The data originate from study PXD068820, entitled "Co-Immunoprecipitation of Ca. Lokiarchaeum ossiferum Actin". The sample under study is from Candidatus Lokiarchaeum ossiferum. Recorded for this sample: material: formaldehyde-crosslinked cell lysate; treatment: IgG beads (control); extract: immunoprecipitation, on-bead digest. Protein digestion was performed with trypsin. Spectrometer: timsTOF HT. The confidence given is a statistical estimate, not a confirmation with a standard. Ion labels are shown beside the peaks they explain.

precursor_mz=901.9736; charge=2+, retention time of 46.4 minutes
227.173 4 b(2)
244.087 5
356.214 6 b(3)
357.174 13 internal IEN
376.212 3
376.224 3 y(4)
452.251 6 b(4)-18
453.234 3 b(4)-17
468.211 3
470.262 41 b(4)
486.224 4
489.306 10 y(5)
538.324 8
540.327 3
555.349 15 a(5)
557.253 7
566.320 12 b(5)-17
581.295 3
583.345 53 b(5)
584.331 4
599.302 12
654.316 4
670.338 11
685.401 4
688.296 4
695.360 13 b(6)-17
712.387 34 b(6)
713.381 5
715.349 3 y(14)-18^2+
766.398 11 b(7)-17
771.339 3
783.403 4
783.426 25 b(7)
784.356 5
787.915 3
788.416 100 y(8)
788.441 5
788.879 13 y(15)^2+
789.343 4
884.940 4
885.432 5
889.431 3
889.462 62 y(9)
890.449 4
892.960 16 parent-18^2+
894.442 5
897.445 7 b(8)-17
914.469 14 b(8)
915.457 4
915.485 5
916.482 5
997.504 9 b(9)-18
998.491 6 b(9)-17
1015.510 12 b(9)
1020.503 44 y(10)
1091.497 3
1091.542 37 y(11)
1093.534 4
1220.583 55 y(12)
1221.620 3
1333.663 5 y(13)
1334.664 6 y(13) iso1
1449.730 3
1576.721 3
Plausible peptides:
1) IIENIEAMTPSDLGTAK | 0.99
Elemental formula: C77H131N19O28S
Backbone bonds with an ion: 10 of 16
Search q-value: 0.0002
From protein: Thermosome subunit alpha (NEF87_004053, A0ABY6HW68)
Observed mass: 1801.933 Da